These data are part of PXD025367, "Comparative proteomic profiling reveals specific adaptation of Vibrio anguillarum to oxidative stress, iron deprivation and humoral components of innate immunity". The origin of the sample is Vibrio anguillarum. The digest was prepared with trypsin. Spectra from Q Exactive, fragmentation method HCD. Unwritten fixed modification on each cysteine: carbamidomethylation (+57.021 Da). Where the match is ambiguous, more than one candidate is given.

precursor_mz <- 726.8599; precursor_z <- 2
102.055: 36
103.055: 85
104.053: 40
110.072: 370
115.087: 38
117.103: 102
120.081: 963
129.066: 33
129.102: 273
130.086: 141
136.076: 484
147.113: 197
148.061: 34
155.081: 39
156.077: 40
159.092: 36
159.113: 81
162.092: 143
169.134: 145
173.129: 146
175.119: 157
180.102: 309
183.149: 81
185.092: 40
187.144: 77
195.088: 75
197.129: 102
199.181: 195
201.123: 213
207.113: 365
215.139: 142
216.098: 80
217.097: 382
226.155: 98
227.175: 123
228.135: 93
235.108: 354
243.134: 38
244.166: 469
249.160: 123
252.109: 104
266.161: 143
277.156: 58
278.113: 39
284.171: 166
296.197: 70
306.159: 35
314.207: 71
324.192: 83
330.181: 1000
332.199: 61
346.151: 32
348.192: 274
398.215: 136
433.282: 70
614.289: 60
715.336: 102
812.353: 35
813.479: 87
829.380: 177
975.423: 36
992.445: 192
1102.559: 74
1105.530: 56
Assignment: FSLLYNTSENHK (99%)
Calculated monoisotopic mass: 1451.7045 Da
Precursor error: +0.5 ppm
Cleavages seen: 9 of 11
Precursor neutral mass: 1451.705 Da
Peak assignments: 102.055 -> E immonium, 110.072 -> H immonium, 120.081 -> F immonium, 129.102 -> y1-H2O, 130.086 -> y1-NH3, 136.076 -> Y immonium, 147.113 -> y1, 173.129 -> internal-SL-CO, 199.181 -> internal-LL-CO, 201.123 -> internal-SL, 207.113 -> a2, 216.098 -> internal-NT, 217.097 -> b2-H2O, 227.175 -> internal-LL, 235.108 -> b2, 249.160 -> internal-LY-CO, 252.109 -> internal-NH, 266.161 -> y2-H2O, 277.156 -> internal-LY, 278.113 -> internal-YN, 284.171 -> y2, 296.197 -> internal-SLL-H2O, 314.207 -> internal-SLL, 330.181 -> b3-H2O, 348.192 -> b3, 398.215 -> y3, 614.289 -> y5, 715.336 -> y6, 812.353 -> y7-NH3, 829.380 -> y7, 975.423 -> y8-NH3, 992.445 -> y8, 1105.530 -> y9